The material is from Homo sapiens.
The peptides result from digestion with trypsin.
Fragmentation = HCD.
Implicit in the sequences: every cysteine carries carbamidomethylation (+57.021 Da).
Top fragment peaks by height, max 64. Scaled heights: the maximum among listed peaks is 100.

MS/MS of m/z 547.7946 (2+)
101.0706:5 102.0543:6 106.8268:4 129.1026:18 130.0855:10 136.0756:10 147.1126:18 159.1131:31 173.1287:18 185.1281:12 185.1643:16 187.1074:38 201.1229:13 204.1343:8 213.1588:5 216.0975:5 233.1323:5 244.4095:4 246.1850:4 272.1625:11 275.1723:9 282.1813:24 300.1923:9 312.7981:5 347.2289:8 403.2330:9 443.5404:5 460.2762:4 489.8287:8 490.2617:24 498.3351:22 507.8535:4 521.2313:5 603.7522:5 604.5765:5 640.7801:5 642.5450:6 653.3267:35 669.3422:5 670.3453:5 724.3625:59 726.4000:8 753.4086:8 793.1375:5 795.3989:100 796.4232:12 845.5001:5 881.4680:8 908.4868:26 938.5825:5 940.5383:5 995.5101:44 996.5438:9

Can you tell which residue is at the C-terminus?
It is lysine (K).

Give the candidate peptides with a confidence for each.
VSIAAYSQAGK
Conf.: 0.99

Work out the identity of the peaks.
- y1, 147.1126
- y2, 204.1343
- y3, 275.1723
- y4, 403.2330
- y5, 490.2617
- y6, 653.3267
- y7, 724.3625
- y8, 795.3989
- y9, 908.4868
- y10, 995.5101
- b2, 187.1074
- b3, 300.1923
- y1-H2O, 129.1026
- y1-NH3, 130.0855
- b3-H2O, 282.1813
- a2, 159.1131
- int. SI-CO, 173.1287
- int. IA, 185.1281
- int. SI, 201.1229
- int. SQ, 216.0975
- int. SIA, 272.1625
- Q immonium, 101.0706
- Y immonium, 136.0756

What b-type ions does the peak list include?
b2 and b3.

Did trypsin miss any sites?
It has none.

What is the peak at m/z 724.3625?
m/z 724.3625, ion y7, the last 7 residues (AYSQAGK), charge 1+.

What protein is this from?
Pikachurin (EGFLAM, Q63HQ2), residues 112 to 122.